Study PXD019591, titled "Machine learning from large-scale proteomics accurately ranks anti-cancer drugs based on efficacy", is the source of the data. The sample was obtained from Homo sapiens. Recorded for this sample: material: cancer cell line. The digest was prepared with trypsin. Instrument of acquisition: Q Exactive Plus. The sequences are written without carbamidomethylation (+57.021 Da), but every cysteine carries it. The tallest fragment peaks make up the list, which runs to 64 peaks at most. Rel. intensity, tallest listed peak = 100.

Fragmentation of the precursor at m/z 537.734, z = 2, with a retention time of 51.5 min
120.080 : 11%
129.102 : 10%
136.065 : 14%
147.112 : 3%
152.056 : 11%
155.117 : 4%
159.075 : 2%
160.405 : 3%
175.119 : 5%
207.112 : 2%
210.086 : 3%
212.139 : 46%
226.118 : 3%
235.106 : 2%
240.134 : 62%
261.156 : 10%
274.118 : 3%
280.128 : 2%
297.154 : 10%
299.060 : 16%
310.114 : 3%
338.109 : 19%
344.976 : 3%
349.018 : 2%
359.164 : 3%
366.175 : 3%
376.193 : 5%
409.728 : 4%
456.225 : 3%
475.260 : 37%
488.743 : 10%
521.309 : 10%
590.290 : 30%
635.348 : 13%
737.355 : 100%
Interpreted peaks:
- y1, 175.119
- y3, 376.193
- y4, 475.260
- y5, 590.290
- y6, 737.355
- b3, 338.109
- y3-NH3, 359.164
- b3-H3PO4, 240.134
- a3, 310.114
- precursor-H3PO4++, 488.743
- immonium F, 120.080
Best match: S(ph)GIFDVNSR
Posterior probability: 0.99
PTMs: phosphorylation on S1
Formula: C42H68N13O18P
Theoretical neutral mass: 1073.4543 Da
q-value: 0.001
Protein: DENN domain-containing protein 4C (DENND4C, Q5VZ89)
Location: 989-997
Observed mass: 1073.453 Da
Specificity: one end was not made by the enzyme